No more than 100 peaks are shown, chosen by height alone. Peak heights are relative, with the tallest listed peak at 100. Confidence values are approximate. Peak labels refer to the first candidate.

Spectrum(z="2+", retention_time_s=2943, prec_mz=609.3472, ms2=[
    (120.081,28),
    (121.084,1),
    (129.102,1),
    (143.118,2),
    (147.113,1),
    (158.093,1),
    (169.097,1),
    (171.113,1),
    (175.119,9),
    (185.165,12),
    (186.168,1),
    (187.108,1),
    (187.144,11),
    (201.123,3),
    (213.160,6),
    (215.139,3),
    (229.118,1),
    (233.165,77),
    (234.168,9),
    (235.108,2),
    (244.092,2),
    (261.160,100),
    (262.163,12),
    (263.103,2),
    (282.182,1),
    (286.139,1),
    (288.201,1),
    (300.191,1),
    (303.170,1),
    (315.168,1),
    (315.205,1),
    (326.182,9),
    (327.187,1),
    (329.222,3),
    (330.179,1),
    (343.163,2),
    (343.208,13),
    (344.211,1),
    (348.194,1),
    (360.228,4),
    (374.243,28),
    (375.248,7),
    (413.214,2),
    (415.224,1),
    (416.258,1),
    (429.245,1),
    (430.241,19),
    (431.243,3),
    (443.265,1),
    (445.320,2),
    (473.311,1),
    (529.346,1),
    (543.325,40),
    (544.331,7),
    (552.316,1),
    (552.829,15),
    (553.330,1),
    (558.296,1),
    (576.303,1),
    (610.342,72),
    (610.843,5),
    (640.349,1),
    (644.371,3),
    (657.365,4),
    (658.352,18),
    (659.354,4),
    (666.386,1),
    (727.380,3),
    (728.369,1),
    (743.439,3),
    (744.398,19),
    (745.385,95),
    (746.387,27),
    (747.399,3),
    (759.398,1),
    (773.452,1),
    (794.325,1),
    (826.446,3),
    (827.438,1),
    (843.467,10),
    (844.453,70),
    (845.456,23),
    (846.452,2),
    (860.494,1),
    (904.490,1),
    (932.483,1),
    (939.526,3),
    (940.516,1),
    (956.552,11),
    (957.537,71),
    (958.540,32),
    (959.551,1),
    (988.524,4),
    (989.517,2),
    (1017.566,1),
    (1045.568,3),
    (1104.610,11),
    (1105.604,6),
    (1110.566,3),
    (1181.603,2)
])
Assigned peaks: 120.081: immonium F, 121.084: immonium F+i, 158.093: y1-17, 169.097: internal PA, 175.119: y1, 185.165: internal LV-28, 186.168: internal LV-28+i, 187.108: internal VS, 201.123: internal LS, 213.160: internal LV, 229.118: internal N[Deamidated]L, 233.165: a2, 234.168: a2+i, 261.160: b2, 262.163: b2+i, 282.182: internal LVS-18, 300.191: internal LVS, 326.182: y3-17, 327.187: y3-17+i, 343.208: y3, 344.211: y3+i, 360.228: internal FLV, 374.243: b3, 375.248: b3+i, 413.214: y4-17, 430.241: y4, 431.243: y4+i, 445.320: a4, 473.311: b4, 543.325: y5, 544.331: y5+i, 657.365: b6-18, 658.352: y6, 659.354: y6+i, 727.380: y7-18, 745.385: y7, 746.387: y7+i, 826.446: y8-18, 844.453: y8, 845.456: y8+i, 846.452: y8+2i, 939.526: y9-18, 940.516: y9-17, 957.537: y9, 958.540: y9+i, 959.551: y9+2i, 1104.610: y10, 1105.604: y10+i
Sequences that fit:
1. IFLVSN[Deamidated]LSPAR (99%)
Modified residues: deamidation on N6; Precursor mass error: -1.4 ppm

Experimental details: Sample organism: Homo sapiens. The protease here was trypsin. The spectra were recorded with HCD fragmentation.